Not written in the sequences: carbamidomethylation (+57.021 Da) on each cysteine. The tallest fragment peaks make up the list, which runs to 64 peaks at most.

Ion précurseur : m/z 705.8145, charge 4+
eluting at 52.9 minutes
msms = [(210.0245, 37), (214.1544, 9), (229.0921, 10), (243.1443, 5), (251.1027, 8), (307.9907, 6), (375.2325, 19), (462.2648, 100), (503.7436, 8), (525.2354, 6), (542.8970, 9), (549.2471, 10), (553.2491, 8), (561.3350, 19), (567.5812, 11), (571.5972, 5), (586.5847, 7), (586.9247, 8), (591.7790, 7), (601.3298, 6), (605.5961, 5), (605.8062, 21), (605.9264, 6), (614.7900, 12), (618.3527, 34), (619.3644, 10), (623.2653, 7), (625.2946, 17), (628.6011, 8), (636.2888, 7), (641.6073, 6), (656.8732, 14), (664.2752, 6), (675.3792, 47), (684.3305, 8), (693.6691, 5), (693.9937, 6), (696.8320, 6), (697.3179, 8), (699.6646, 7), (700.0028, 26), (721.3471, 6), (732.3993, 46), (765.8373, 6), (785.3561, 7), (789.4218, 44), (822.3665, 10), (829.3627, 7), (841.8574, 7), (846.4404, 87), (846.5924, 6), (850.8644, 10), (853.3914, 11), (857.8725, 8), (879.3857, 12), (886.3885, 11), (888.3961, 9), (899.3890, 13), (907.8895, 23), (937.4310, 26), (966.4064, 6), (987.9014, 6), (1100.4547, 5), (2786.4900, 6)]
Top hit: YSSSKHYSSSR[+0.9840]SGGGGGGGGCGGGGGVSSLR
Estimated probability: 80%
Assigned peaks: 375.23 -> y_3, 462.26 -> y_4, 561.34 -> y_5, 618.35 -> y_6, 675.38 -> y_7, 732.40 -> y_8, 789.42 -> y_9, 846.44 -> y_10, 503.74 -> y_11++, 886.39 -> y_30+++, 251.10 -> b_2, 853.39 -> b_7, 636.29 -> b_11++, 822.37 -> b_17++, 850.86 -> b_18++, 567.58 -> b_18+++, 879.39 -> b_19++, 586.58 -> b_19+++, 907.89 -> b_20++, 605.60 -> b_20+++, 987.90 -> b_21++, 601.33 -> y_6-NH3, 888.40 -> y_22-H2O++, 841.86 -> b_18-H2O++, 899.39 -> b_20-NH3++, 229.09 -> int. GGGG, 586.92 -> b_19+++ iso1, 605.93 -> b_20+++ iso1

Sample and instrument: Organisms in this study: Homo sapiens and Mus musculus. Protease used: trypsin. Acquisition was done on Q Exactive.